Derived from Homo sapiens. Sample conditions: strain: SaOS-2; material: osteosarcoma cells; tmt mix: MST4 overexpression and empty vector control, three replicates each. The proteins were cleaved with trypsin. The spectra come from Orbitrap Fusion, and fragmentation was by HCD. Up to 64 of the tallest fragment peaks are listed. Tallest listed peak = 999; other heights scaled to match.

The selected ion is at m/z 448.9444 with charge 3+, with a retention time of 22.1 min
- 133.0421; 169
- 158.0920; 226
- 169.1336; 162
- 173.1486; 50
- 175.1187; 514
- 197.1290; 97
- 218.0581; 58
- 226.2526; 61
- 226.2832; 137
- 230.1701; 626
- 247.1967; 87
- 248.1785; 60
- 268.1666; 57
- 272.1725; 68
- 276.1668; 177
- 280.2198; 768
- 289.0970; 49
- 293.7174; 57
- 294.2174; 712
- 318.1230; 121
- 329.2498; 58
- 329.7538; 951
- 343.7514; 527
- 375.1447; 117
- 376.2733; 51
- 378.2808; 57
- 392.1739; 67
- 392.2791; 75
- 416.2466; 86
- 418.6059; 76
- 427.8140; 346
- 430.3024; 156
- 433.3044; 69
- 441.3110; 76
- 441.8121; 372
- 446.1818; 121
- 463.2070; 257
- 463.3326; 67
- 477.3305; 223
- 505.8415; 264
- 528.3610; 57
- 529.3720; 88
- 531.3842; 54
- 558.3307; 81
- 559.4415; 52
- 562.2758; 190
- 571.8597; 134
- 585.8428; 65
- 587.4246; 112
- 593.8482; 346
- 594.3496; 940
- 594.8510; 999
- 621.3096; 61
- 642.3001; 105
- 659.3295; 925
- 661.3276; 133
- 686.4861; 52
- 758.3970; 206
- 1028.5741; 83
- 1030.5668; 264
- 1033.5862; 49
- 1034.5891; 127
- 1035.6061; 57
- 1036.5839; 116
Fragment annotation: 175.1187 [y1+ +R] | 392.1739 [y3+ +GC[Carbamidomethyl]] | 463.2070 [y4+ +A] | 562.2758 [y5+ +V] | 659.3295 [y6+ +P] | 758.3970 [y7+ +V] | 587.4246 [b1+ +[TMT6plex]-K[TMT6plex]] | 294.2174 [b1++] | 343.7514 [b2++ +V] | 392.2791 [b3++ +P] | 441.8121 [b4++ +V] | 477.3305 [b5++ +A] | 505.8415 [b6++ +G] | 158.0920 [y1-NH3+] | 318.1230 [y2-NH3+] | 375.1447 [y3-NH3+] | 446.1818 [y4-NH3+] | 642.3001 [y6-NH3+] | 268.1666 [int. PVA] | 289.0970 [int. AGC[Carbamidomethyl]] | 133.0421 [imm C(cam)] | 230.1701 [cleaved tag]
Best hit: [TMT6plex]-K[TMT6plex]VPVAGC[Carbamidomethyl]R - 99%
Monoisotopic mass: 1343.8113 Da
Precursor error: +0.0 ppm
Bond coverage: 7 of 7
Protein: Translation initiation factor IF-2, mitochondrial (MTIF2, P46199)
Taxon: Homo sapiens
Precursor neutral mass: 1343.811 Da